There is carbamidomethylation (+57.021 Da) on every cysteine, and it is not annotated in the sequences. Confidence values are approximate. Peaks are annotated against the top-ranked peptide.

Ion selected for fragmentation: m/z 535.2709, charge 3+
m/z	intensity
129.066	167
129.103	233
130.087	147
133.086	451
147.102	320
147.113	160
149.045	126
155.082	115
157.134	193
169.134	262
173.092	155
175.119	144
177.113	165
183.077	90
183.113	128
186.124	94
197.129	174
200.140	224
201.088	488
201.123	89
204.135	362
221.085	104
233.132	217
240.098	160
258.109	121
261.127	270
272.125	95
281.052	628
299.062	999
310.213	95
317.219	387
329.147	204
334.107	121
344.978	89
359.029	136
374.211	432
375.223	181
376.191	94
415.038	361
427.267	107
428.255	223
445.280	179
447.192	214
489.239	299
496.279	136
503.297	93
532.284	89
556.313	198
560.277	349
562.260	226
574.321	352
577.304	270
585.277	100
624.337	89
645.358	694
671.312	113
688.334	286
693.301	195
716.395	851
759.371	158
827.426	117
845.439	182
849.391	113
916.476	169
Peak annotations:
y1: 147.113
y2: 204.135
y3: 317.219
y4: 445.280
y5: 574.321
y6: 645.358
y7: 716.395
y8: 845.439
y9: 916.476
b2: 261.127
b3: 374.211
b4: 489.239
b5: 560.277
b6: 688.334
b7: 759.371
y1-H2O: 129.103
y1-NH3: 130.087
y2-H2O: 186.124
y4-H2O: 427.267
y4-NH3: 428.255
y5-H2O: 556.313
y8-H2O: 827.426
b2-CH4SO: 197.129
b3-CH4SO: 310.213
b5-CH4SO: 496.279
b6-CH4SO: 624.337
b6-NH3: 671.312
a2: 233.132
a5: 532.284
int(AE-CO): 173.092
int(AE-H2O): 183.077
int(AE): 201.088
int(EQ-H2O): 240.098
int(EQ): 258.109
int(AEA): 272.125
int(QAE): 329.147
Putative IDs:
#1 M(+15.99)LIDAQAEAAEQLGK - 99%
Modified residues: oxidation on M1
Chemical formula: C67H114N18O25S
Bond coverage: 13 of 14
Taxon: Homo sapiens
Stretches of unproven order: M1-L2

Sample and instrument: Species sampled: Homo sapiens. Proteolysis: trypsin. The fragments were produced by HCD.